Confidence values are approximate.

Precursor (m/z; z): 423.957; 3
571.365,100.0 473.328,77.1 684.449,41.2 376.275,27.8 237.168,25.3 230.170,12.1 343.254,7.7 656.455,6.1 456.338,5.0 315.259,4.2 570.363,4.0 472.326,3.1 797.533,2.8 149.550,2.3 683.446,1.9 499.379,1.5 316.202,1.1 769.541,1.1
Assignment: (+229.16)-IIDLLPK(+229.16) [about even]; (+229.16)-LLDLLPK(+229.16) [about even]
Mass alone cannot separate the I and L versions.
Precursor neutral mass: 1268.849 Da
Peak assignments for the first candidate: {"230.170": "intact tag", "237.168": "y2(2+)", "315.259": "a1", "343.254": "b1", "376.275": "y1", "456.338": "b2", "473.328": "y2", "571.365": "b3", "656.455": "a4", "684.449": "b4", "769.541": "a5", "797.533": "b5"}

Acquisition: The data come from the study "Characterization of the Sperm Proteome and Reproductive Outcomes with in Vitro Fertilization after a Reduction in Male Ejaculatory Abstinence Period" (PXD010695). The sample was obtained from Homo sapiens. Sample details: material: sperm from semen; clinical group: normal. Digestion enzyme: trypsin. Fragmentation by HCD; spectra measured on Orbitrap Fusion.